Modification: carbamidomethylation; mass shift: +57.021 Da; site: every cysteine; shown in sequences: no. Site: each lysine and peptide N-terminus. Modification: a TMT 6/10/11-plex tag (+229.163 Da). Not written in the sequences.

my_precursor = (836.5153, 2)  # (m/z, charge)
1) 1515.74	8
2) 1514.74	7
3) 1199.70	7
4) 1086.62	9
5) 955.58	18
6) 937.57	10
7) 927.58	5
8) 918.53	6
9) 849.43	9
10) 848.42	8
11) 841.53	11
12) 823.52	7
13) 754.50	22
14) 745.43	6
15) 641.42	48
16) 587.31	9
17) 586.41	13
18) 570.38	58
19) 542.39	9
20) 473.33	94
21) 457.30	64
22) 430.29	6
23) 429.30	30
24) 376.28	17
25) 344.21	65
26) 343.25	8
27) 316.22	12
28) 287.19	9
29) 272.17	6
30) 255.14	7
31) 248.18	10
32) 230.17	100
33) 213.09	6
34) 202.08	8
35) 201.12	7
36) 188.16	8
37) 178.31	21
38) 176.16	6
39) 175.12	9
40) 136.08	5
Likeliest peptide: NLIALSNMLPK
Chance of being right: 0.99
Runners-up: n/a
Precursor mass error: +0.1 ppm; Share of listed intensity explained: 81%; Backbone bonds with an ion: 10 of 10; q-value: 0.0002; From protein: Aminopeptidase N (Anpep, P97449); Taxon: Mus musculus; Precursor neutral mass: 1671.016 Da; Termini: one end was not made by the enzyme; Residues whose order the peaks leave open: none
Marked peaks: int LS at 201.12 | int SN at 202.08 | tag ion at 230.17 | a1 at 316.22 | b1 at 344.21 | y1 at 376.28 | a2 at 429.30 | b2 at 457.30 | y2 at 473.33 | a3 at 542.39 | b3 at 570.38 | y3 at 586.41 | b4 at 641.42 | b5 at 754.50 | b6-H2O at 823.52 | b6 at 841.53 | y6 at 918.53 | a7 at 927.58 | b7-H2O at 937.57 | b7 at 955.58 | b8 at 1086.62 | b9 at 1199.70

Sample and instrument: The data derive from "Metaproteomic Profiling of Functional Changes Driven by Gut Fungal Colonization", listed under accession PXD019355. Organism of origin: Mus musculus. Protease for the digest: trypsin. Setup: Orbitrap Fusion Lumos, HCD.